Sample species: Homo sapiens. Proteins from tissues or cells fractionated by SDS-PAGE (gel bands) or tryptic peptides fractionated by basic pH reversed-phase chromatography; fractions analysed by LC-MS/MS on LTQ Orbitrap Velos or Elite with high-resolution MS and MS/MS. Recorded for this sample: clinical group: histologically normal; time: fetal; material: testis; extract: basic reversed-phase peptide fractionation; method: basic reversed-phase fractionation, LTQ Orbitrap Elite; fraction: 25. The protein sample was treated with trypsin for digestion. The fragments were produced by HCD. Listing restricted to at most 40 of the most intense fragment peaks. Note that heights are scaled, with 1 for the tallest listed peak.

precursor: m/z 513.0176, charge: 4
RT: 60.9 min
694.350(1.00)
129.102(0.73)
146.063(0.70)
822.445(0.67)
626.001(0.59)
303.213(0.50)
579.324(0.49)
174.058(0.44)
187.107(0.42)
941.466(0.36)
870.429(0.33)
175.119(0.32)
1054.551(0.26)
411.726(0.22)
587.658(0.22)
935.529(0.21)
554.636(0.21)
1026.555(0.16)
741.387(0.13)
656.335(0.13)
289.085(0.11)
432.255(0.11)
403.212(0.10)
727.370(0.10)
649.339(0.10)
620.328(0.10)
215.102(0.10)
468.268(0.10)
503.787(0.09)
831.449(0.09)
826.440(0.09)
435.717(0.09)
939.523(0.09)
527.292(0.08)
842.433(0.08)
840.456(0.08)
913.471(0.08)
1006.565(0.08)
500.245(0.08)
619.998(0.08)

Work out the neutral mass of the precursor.
Using (m/z − 1.00728) × 4, the mass is 2048.041 Da.

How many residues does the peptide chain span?
Length: 16 residues.

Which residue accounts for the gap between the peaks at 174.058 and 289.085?
A residue mass of 115.027, that of aspartate (D), matches the observed gap of 115.027.

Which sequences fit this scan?
(ac)-MDVERLQEALKDFEKR, 99%

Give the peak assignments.
694.350 is y5; 146.063 is a1; 822.445 is y6; 626.001 is y15³⁺; 303.213 is y2; 579.324 is y4; 174.058 is b1; 187.107 is internal-DV-CO; 175.119 is y1; 411.726 is y6²⁺; 587.658 is y14³⁺; 935.529 is y7; 554.636 is y13³⁺; 289.085 is b2; 432.255 is y3; 403.212 is y6-NH3²⁺; 215.102 is internal-DV; 468.268 is y7²⁺; 503.787 is y8²⁺; 831.449 is y13²⁺; 527.292 is internal-ERLQ; 1006.565 is y8; 500.245 is internal-DVER